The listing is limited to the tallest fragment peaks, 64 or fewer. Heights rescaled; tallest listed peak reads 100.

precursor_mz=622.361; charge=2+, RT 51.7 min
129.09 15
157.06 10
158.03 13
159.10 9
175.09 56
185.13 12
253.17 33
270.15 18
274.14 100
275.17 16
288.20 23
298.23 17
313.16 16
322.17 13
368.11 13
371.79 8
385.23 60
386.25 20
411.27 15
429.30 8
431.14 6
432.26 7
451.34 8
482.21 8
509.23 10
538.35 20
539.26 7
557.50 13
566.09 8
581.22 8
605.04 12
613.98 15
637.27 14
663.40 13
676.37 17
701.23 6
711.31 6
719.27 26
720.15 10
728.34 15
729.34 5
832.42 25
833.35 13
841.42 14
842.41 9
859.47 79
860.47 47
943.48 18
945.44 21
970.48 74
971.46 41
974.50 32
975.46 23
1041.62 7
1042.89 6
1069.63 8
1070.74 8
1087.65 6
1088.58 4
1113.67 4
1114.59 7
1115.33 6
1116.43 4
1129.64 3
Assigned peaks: y1 = 175.09, y2 = 274.14, y5 = 663.40, y7 = 859.47, y8 = 974.50, b2 = 270.15, b3 = 385.23, b4 = 482.21, b5 = 581.22, b6 = 728.34, b7 = 841.42, b8 = 970.48, b9 = 1069.63, y1-H2O = 157.06, y1-NH3 = 158.03, y9-NH3 = 1113.67, b2-NH3 = 253.17, b3-NH3 = 368.11, b6-NH3 = 711.31, a9 = 1041.62, b3 isotope = 386.25, b6 isotope = 729.34, y7 isotope = 860.47, b8 isotope = 971.46, y8 isotope = 975.46
Peptide matches:
- LRDPVFLEVR [high]
Explained intensity: 61% | Taxon: Xenopus laevis | Peptide ends: one end was not made by the enzyme

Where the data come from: Material from Xenopus laevis was analysed. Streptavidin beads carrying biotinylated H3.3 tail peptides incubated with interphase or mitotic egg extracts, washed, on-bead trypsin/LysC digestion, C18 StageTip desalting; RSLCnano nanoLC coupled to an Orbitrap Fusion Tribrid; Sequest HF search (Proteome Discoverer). The sample: material: egg extract; extract: biotinylated H3.3 N-terminal tail peptide pull-down, streptavidin beads. The proteins were cleaved with trypsin. Fragmentation: HCD. MS2 resolution: low (0.5 m/z tolerance).